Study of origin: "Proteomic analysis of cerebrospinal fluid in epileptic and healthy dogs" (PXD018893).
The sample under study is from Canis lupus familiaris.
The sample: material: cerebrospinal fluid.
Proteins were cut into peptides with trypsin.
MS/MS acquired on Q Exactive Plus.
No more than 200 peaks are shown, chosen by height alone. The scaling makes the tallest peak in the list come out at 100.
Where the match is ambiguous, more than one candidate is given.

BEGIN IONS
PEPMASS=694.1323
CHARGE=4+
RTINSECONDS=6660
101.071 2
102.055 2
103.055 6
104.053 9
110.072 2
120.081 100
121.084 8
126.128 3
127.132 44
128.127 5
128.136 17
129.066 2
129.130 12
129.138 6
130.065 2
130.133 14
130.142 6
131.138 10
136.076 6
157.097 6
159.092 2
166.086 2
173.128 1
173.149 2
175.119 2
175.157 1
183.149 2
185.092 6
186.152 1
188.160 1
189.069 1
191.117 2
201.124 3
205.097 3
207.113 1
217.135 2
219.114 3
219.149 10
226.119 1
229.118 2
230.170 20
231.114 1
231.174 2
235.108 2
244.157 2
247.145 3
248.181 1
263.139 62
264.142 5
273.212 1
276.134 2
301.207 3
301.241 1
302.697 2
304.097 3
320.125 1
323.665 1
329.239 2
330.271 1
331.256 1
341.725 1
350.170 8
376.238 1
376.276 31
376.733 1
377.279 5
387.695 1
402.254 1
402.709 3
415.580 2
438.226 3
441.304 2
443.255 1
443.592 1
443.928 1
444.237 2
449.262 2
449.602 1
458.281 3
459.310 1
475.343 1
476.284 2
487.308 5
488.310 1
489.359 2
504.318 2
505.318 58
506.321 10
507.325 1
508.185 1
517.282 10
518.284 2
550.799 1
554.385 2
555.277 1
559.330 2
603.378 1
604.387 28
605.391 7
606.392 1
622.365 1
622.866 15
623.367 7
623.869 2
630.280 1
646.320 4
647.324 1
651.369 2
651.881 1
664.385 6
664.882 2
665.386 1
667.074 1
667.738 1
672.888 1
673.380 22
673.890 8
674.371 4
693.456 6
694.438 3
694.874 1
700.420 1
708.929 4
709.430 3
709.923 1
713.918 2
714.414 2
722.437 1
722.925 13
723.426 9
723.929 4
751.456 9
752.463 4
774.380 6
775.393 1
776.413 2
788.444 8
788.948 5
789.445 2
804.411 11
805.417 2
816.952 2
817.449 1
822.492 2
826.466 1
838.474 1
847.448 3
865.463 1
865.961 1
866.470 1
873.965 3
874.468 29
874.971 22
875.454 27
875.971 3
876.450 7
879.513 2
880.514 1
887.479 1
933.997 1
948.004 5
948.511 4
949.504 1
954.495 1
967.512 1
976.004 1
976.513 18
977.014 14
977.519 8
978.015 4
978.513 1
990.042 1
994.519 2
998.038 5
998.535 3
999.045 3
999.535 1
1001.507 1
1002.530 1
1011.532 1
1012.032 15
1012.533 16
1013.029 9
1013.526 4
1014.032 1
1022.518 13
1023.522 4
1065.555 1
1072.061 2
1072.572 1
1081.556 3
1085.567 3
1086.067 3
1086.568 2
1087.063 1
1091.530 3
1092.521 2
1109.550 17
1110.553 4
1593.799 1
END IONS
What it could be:
1. [TMT6plex]-ATDEQLK[TMT6plex]TVMGDFGAFVEK[TMT6plex]	0.99
Mods: a TMT 6/10/11-plex tag on the N-terminus, a TMT 6/10/11-plex tag on K7 and a TMT 6/10/11-plex tag on K19 | Molecular formula: C116[13C]12H204N25[15N]3O37S | Mass error: +0.9 ppm | Matched intensity: 67% | Cleavages seen: 16 of 18 | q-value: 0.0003 | Protein match: Albumin (ALB, P49822) | Residues: 563-581 | Order not shown by the fragments: L6-K7, T8-V9
Ions assigned:
ion	m/z
imm(Q)	101.071
imm(E)	102.055
imm(M)	104.053
imm(F)	120.081
imm(F)+i	121.084
tag reporter	126.128
tag reporter	127.132
tag reporter	128.127
tag reporter	128.136
int(GA)	129.066
tag reporter	129.130
tag reporter	129.138
tag reporter	130.133
tag reporter	130.142
tag reporter	131.138
int(TV-28)	173.128
int(MG)	189.069
int(AF-28)	191.117
int(TV)	201.124
int(FG)	205.097
int(AF)	219.114
int(FV-28)	219.149
int(VE)	229.118
tag ion	230.170
int(VM)	231.114
tag ion+i	231.174
y2-18(2+)	244.157
int(FV)	247.145
a1	273.212
int(FGA)	276.134
b1	301.207
y3(2+)	302.697
int(MGD)	304.097
int(GDF)	320.125
y1	376.276
y1+i	377.279
b2	402.254
int(K[TMT6plex]T-18)	441.304
int(K[TMT6plex]T)	459.310
y2-18	487.308
y2-18+i	488.310
y2	505.318
y2+i	506.321
y2+2i	507.325
b3	517.282
b3+i	518.284
y3	604.387
y3+i	605.391
y3+2i	606.392
b7(2+)	622.866
b7(2+)+i	623.367
b7(2+)+2i	623.869
b4	646.320
b4+i	647.324
b8-18(2+)	664.385
b8-18(2+)+i	664.882
b8-18(2+)+2i	665.386
b9-18(2+)	713.918
b9-18(2+)+i	714.414
b9(2+)	722.925
b9(2+)+i	723.426
b9(2+)+2i	723.929
y4	751.456
y4+i	752.463
b5	774.380
b10(2+)	788.444
b10(2+)+i	788.948
b10(2+)+2i	789.445
b11(2+)	816.952
b11(2+)+i	817.449
y5	822.492
b12-18(2+)	865.463
b12-17(2+)	865.961
b12(2+)	874.468
b12(2+)+i	874.971
y6	879.513
y6+i	880.514
b13(2+)	948.004
b13(2+)+i	948.511
b14-18(2+)	967.512
b14(2+)	976.513
b14(2+)+i	977.014
b14(2+)+2i	977.519
b14(2+)+3i	978.015
b15(2+)	1012.032
b15(2+)+i	1012.533
b15(2+)+2i	1013.029
b15(2+)+3i	1013.526
b16(2+)	1085.567
b16(2+)+i	1086.067
b16(2+)+2i	1086.568
b16(2+)+3i	1087.063